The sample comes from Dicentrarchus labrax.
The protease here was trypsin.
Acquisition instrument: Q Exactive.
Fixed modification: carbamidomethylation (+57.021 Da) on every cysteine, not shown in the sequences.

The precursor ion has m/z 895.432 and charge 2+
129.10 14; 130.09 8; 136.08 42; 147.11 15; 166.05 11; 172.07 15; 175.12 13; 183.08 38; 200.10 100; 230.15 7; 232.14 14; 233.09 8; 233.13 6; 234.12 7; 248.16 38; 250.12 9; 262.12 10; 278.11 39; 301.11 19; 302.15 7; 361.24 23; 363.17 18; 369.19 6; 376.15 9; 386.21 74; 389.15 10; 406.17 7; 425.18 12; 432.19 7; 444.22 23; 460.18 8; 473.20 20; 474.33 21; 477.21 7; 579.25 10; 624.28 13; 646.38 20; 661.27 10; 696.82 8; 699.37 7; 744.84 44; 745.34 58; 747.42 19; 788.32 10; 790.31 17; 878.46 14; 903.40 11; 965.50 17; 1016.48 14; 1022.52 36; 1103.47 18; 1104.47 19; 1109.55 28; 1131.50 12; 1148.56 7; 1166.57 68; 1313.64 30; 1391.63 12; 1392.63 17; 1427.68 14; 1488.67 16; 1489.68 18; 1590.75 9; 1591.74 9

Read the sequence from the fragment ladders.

Charge 2+ and m/z 895.432 put the neutral mass of the precursor at 1788.849 Da.

With water plus a proton (19.018) as the starting point, the y ladder from the C-terminus reads:
y1 147.11: +128.09 = K
y2 248.16: +101.05 = T
y3 361.24: +113.08 = L/I
y4 474.33: +113.09 = L/I
y6 646.38: +172.05 = perhaps D + G (order unknown)
y7 747.42: +101.04 = T
y8 878.46: +131.04 = M
y9 965.50: +87.04 = S
y10 1022.52: +57.02 = G
y11 1109.55: +87.03 = S
y12 1166.57: +57.02 = G
y13 1313.64: +147.07 = F
y14 1427.68: +114.04 = N
y15 1590.75: +163.07 = Y
The gap from the last y ion to the whole peptide (MH+) is 199.11, which corresponds to perhaps A + Q (order unknown)

b series (read from the N-terminus; start 1.007, a proton):
b2 200.10: +199.09 = perhaps A + Q (order unknown)
b3 363.17: +163.07 = Y
b4 477.21: +114.04 = N
b5 624.28: +147.07 = F

From these steps alone: [gap 199.09]YNFGSGSMT[gap 172.05]LLTK. Read L as L or I.

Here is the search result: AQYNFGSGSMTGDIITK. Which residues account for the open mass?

- AQ: calculated 199.096, observed 199.09
- GD: calculated 172.048, observed 172.05
Calculated mass 1788.835 Da; observed 1788.849 Da.

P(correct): 90%
Fragment assignments: 129.10 y1-H2O, 130.09 y1-NH3, 136.08 immonium Y, 147.11 y1, 183.08 b2-NH3, 200.10 b2, 230.15 y2-H2O, 234.12 int NF-CO, 248.16 y2, 250.12 int YN-CO, 262.12 int NF, 278.11 int YN, 361.24 y3, 363.17 b3, 406.17 int QYN, 425.18 int YNF, 460.18 b4-NH3, 474.33 y4, 477.21 b4, 624.28 b5, 646.38 y6, 747.42 y7, 878.46 y8, 965.50 y9, 1022.52 y10, 1109.55 y11, 1148.56 y12-H2O, 1166.57 y12, 1313.64 y13, 1427.68 y14, 1590.75 y15, 1591.74 y15 M+1